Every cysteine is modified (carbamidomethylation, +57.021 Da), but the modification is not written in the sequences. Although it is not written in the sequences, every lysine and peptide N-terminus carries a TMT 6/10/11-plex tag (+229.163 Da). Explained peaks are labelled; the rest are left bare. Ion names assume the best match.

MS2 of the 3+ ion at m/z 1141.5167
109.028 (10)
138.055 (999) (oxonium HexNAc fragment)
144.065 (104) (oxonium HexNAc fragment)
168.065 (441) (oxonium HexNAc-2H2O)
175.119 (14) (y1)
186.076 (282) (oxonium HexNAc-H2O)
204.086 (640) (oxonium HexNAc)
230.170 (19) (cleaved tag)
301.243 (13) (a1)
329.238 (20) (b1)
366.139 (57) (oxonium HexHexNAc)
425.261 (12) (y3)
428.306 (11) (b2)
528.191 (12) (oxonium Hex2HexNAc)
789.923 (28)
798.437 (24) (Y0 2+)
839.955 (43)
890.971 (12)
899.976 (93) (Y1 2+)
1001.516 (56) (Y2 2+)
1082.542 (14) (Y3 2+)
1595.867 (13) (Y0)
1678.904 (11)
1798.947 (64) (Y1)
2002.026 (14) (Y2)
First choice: VVN(+1825.66)STTGPGEHLR isolated at M+1, strong
Mods: an N-glycan of composition HexNAc5Hex5 on N3; Bonds covered: 4 of 12; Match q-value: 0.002; Protein: Thrombospondin-1 (Thbs1, P35441); Measured neutral mass: 3421.528 Da (M+1 peak); Order taken from the database: N3-E10, H11-L12

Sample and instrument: Sample: Mus musculus. Digested with trypsin. Acquisition: HCD on Q Exactive.